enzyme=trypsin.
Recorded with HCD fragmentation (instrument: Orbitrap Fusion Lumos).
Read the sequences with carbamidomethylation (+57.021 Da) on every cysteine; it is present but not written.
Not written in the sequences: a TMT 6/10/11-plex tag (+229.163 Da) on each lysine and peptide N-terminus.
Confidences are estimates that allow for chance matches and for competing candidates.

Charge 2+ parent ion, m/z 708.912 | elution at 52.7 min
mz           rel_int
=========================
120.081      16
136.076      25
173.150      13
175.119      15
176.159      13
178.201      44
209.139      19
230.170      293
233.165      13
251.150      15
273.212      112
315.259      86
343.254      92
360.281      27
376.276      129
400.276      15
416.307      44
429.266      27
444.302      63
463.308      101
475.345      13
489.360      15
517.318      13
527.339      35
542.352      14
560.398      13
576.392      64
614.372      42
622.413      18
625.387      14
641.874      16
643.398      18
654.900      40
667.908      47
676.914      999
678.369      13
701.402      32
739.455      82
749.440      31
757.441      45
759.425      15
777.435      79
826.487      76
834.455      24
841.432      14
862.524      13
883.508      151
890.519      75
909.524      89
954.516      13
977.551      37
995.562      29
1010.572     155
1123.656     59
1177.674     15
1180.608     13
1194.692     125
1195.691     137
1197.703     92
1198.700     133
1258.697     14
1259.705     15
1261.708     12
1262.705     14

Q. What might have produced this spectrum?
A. LTM(+15.99)SYLSK
Posterior probability: 99%

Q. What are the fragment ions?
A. p-CH4SO++ 676.91 | whole tag 230.17 | y7-CH4SO 1010.57 | y1 376.28 | y2 463.31 | b1 343.25 | y6-CH4SO 909.52 | a1 315.26 | y4 739.46 | b5-CH4SO 777.44 | y5 826.49 | b6-CH4SO 890.52 | y3 576.39 | b2 444.30 | a2 416.31 | b4-CH4SO 614.37 | b7-CH4SO 977.55 | b3-CH4SO 527.34 | Imm-Y 136.08 | b5 841.43 | b4 678.37 | b6 954.52

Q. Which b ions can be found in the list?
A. b1, b2, b4, b5 and b6.